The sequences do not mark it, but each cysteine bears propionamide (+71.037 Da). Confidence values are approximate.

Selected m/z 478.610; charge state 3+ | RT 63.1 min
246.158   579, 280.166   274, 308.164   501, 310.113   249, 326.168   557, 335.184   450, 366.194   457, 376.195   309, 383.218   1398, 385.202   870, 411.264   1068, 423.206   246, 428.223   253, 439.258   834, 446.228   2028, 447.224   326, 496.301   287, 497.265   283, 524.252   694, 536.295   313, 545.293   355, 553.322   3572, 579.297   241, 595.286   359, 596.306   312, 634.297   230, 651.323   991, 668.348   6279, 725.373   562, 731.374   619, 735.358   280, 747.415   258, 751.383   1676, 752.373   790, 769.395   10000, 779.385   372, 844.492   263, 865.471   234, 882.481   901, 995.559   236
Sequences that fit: {"ETLILITN[-17.0265]GLHAR": "40%"}
Observed mass: 1432.808 Da
Fragment matches:
246.158 → y2
326.168 → b3-H2O
366.194 → y3-NH3
376.195 → y7 2+
383.218 → y3
439.258 → b4-H2O
496.301 → y4
536.295 → y5-NH3
553.322 → y5
751.383 → y7

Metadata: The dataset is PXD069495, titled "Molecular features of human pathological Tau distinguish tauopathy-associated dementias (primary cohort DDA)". The biological source of the sample is Homo sapiens. Conditions of this sample: material: cerebral cortex; clinical group: Alzheimer disease; extract: sarkosyl-insoluble fraction. The proteins underwent trypsin digestion. The instrument used was timsTOF Pro.